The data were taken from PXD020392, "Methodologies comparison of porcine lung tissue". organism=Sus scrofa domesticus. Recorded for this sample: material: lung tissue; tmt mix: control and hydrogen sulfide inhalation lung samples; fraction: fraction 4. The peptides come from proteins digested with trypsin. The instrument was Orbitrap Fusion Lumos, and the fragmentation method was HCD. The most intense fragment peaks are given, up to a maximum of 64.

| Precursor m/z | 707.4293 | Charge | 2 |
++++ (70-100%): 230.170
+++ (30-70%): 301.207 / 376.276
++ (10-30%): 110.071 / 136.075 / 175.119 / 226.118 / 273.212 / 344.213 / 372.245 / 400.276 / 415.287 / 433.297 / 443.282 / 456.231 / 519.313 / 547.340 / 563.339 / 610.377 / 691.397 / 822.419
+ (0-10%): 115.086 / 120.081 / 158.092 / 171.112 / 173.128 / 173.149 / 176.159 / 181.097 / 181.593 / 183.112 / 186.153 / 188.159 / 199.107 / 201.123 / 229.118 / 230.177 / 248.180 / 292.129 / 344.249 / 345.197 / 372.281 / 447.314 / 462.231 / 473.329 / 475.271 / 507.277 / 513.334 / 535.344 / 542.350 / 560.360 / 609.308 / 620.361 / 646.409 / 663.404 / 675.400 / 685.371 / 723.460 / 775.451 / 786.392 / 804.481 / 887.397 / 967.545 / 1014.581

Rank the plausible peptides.
[TMT6plex]-AVYQIYAK[TMT6plex]
Probability: 99%

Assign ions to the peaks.
136.075 [immonium Y]; 230.170 [intact tag]; 273.212 [a1]; 301.207 [b1]; 372.281 [a2]; 376.276 [y1]; 400.276 [b2]; 447.314 [y2]; 535.344 [a3]; 563.339 [b3]; 610.377 [y3]; 663.404 [a4]; 691.397 [b4]; 723.460 [y4]; 804.481 [b5]; 967.545 [b6]; 1014.581 [y6]

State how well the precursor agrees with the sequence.
Calculated m/z 707.4289 implies an error of +0.5 ppm.

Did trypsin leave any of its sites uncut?
There are none.

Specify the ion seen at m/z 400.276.
m/z 400.276 is identified as b2, representing the first 2 residues (AV), charge 1+.

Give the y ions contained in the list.
y1, y2, y3, y4 and y6.